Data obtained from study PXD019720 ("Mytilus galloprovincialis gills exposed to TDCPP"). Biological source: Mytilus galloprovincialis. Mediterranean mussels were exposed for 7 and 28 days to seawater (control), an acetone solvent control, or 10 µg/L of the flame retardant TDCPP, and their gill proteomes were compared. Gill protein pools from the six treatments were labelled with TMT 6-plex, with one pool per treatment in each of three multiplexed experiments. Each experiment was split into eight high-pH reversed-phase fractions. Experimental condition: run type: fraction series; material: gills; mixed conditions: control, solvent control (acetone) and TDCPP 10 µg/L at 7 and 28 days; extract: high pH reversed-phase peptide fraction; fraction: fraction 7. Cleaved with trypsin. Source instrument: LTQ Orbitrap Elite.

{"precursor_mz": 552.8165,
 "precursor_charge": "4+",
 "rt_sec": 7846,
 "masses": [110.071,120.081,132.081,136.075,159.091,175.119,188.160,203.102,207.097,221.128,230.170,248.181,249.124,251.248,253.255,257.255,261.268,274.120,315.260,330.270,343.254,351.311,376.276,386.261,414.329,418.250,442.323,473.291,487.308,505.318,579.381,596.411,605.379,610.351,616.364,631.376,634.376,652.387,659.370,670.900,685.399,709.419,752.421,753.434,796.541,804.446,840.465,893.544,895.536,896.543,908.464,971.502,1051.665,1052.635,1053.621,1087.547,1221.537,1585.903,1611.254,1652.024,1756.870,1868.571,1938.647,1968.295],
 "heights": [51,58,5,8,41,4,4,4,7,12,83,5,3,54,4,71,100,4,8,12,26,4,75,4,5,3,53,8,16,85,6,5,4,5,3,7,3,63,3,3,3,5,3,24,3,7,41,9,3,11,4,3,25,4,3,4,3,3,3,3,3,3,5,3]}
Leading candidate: [TMT6plex]-LVHK[TMT6plex]DWMSTFEK[TMT6plex]
How sure: 0.99
Other candidates: nothing close
PTMs: a TMT 6/10/11-plex tag on the N-terminus, a TMT 6/10/11-plex tag on K4 and a TMT 6/10/11-plex tag on K12 | Theoretical neutral mass: 2207.2381 Da | Mass error: -0.6 ppm | Share of listed intensity explained: 64% | Taxon: Mytilus galloprovincialis | Neutral mass: 2207.237 Da | Order not shown by the fragments: K4-D5
Peak annotations:
imm(H)	110.071
imm(F)	120.081
imm(W)	159.091
internal-TF-CO	221.128
tag ion	230.170
internal-TF	249.124
a1	315.260
b1	343.254
y1	376.276
a2	414.329
b2	442.323
internal-K[TMT6plex]D	473.291
y2-H2O	487.308
y2	505.318
b3	579.381
internal-HK[TMT6plex]D	610.351
y3-H2O	634.376
y3	652.387
internal-K[TMT6plex]DW	659.370
internal-VHK[TMT6plex]D	709.419
y4	753.434
y5	840.465
y6	971.502
b5	1051.665